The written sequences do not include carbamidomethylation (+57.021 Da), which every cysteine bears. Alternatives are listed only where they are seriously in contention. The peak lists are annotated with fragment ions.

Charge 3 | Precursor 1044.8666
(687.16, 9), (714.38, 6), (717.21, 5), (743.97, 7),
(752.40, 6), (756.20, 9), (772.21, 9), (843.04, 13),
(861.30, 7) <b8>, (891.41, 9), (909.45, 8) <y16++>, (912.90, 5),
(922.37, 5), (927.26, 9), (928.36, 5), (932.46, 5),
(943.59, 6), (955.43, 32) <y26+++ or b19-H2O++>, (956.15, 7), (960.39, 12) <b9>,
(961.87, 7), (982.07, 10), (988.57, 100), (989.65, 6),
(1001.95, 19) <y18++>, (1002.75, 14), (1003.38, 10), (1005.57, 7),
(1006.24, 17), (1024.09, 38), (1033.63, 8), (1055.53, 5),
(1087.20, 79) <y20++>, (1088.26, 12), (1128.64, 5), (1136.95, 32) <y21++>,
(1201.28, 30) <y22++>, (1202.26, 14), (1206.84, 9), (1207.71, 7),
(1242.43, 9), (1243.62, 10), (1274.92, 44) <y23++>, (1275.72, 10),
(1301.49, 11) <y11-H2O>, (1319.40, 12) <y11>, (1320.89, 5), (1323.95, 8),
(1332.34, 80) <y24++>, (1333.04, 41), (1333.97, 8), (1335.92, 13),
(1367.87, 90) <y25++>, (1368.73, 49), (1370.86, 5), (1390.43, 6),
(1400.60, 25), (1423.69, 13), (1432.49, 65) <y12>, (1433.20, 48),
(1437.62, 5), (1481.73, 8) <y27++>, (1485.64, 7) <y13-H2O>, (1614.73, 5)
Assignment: GLVEADM[Oxidation]EVVADAIEAALINKDM[Oxidation]ELALEK, 90%
Elemental formula: C134H226N32O49S2; Mass error: +5.2 ppm; Share of listed intensity explained: 45%; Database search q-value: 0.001; From protein: Serine hydroxymethyltransferase (glyA, A0A5D0WWH9); Residues: 369-397; Neutral mass: 3131.578 Da; Stretches of unproven order: G1-L2, V3-E4, V10-A11, D12-A13, I14-A17, I19-K29

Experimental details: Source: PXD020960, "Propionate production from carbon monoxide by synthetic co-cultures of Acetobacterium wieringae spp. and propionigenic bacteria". The study's record names Acetobacterium wieringae and Anaerotignum neopropionicum DSM 3847. Sample conditions: strain: Acetobacterium wieringae strain JM + Anaerotignum neopropionicum DSM 3847; material: cell pellet; treatment: carbon monoxide with 20 mM acetate; medium: basal medium with 1 mM formate, 0.1 g/L yeast extract, 20 mM acetate, CO/N2/CO2 (50:30:20) headspace; time: day 15; extract: SDS lysate, in-gel trypsin digest; fraction: gel slice 1. The proteins were cleaved with trypsin. MS2 spectra: CID, acquired on LTQ Orbitrap. Fragment tolerance: 0.5 m/z.